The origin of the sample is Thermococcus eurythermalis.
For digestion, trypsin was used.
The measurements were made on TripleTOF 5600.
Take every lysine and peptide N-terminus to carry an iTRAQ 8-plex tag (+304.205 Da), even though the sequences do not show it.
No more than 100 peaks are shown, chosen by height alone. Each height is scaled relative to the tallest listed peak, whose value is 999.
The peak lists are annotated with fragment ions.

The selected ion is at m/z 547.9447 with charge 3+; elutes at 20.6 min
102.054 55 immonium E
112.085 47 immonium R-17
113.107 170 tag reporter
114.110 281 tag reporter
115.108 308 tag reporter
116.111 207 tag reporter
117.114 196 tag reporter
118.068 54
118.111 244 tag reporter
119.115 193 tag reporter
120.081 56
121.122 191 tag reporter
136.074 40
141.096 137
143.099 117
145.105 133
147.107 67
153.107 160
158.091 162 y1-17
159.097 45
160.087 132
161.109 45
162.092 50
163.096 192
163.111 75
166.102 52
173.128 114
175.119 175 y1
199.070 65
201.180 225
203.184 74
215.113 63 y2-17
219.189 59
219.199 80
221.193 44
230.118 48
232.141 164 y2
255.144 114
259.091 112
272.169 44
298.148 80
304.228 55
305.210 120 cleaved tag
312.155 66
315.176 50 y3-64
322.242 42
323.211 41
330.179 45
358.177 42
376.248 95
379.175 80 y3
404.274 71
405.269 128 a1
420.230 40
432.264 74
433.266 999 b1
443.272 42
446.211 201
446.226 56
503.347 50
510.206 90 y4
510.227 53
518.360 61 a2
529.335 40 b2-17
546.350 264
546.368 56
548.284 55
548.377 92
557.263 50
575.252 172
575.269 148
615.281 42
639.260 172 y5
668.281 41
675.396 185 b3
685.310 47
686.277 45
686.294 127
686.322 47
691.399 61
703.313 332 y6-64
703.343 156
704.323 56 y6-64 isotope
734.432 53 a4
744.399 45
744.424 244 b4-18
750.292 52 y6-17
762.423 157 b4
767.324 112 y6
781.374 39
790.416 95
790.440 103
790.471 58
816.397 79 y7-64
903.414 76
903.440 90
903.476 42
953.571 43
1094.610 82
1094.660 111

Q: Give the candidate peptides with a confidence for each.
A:
  QIESIQEMM(ox)GR 0.90
  QIESIQEM(ox)MGR 0.05
The site of the modification is ambiguous.

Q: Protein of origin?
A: Chemotaxis protein (TEU_01400, A0A097QRM6), residues 560 to 570; the same sequence is also encoded elsewhere (other genes: 1).

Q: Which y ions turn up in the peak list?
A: y1, y2, y3, y4, y5 and y6.